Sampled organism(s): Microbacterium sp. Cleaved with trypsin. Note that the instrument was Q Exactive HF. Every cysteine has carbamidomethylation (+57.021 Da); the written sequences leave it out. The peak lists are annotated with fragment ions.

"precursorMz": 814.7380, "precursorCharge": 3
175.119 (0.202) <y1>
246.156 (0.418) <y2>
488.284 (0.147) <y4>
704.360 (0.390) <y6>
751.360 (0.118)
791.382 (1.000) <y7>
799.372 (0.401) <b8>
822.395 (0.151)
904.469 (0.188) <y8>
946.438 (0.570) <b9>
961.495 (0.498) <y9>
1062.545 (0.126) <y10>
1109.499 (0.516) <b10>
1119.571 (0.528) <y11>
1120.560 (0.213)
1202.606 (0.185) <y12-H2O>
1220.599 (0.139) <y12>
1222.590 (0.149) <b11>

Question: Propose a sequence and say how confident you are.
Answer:
- AATHDVGFFYLTGTGISSELEAR (99%)